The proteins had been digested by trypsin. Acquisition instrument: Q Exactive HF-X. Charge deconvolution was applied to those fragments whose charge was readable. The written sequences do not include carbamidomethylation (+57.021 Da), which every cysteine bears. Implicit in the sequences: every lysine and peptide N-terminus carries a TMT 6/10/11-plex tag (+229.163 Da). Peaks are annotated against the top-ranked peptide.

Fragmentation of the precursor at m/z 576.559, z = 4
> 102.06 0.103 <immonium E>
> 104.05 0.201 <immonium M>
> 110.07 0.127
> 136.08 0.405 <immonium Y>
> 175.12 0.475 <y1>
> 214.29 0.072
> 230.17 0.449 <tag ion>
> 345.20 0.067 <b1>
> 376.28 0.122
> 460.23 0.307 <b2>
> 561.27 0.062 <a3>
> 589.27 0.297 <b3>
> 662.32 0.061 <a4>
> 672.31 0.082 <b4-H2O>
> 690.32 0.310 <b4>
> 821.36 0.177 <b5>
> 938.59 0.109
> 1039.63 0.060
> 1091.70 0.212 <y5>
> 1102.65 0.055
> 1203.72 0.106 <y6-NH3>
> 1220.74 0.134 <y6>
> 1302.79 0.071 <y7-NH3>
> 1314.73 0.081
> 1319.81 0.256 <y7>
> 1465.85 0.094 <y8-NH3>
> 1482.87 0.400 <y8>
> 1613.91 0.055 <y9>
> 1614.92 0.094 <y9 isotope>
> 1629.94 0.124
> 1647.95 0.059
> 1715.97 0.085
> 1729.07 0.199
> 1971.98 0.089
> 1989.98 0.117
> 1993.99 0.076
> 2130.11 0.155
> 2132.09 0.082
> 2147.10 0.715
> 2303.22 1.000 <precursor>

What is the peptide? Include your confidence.
DDETMYVESKKDR
Certainty: 99%
Also possible: nothing close

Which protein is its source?
Actin-related protein 2/3 complex subunit 2 (ARPC2, O15144), residues 148 to 160.